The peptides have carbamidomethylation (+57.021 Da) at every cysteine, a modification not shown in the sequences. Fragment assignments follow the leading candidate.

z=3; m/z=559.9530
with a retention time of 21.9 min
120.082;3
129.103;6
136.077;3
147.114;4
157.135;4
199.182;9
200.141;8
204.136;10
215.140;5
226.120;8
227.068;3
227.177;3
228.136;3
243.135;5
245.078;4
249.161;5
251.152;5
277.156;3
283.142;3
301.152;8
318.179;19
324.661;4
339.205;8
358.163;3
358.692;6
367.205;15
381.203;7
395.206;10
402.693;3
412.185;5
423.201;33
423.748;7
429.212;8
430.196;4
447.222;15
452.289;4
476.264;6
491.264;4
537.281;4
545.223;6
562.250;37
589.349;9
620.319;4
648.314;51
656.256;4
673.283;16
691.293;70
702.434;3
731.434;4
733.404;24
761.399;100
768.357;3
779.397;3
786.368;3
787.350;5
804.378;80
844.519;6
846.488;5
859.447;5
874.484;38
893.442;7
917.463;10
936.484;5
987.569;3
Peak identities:
  129.103 y1-H2O
  147.114 y1
  199.182 internal II-CO
  204.136 y2
  215.140 internal IE-CO
  226.120 internal PQ
  227.068 internal ED-H2O
  227.177 internal II
  243.135 internal IE
  245.078 internal ED
  251.152 internal LH
  301.152 y3-NH3
  318.179 y3
  324.661 b6 2+
  339.205 internal PQI
  358.163 internal IED
  381.203 b7 2+
  395.206 a4
  402.693 y7 2+
  423.201 b4
  429.212 y4-H2O
  430.196 y4-NH3
  447.222 y4
  452.289 internal PQII
  476.264 internal LHPQ
  545.223 y5-NH3
  562.250 y5
  620.319 a6
  648.314 b6
  673.283 y6-H2O
  691.293 y6
  733.404 a7
  761.399 b7
  786.368 y7-H2O
  787.350 y7-NH3
  804.378 y7
  846.488 a8
  874.484 b8
  917.463 y8
  987.569 b9
Candidate sequences:
#1 GDLHPQIIIEDENGK (0.99)
PTMs: none | Molecular formula: C72H116N20O26 | Error: +0.1 ppm | Backbone bonds with an ion: 10 of 14 | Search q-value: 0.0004 | Measured neutral mass: 1676.837 Da | Residues whose order the peaks leave open: G1-H4, P5-Q6

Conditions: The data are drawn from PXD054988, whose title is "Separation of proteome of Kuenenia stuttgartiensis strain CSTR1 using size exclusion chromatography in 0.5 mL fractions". Organism of origin: Candidatus Kuenenia stuttgartensis. Recorded for this sample: run type: fraction series; strain: CSTR1; material: cell extract; extract: size exclusion fraction F4 (0.5 mL); fraction: F4. enzyme=trypsin. Which instrument and fragmentation? Orbitrap Fusion and HCD.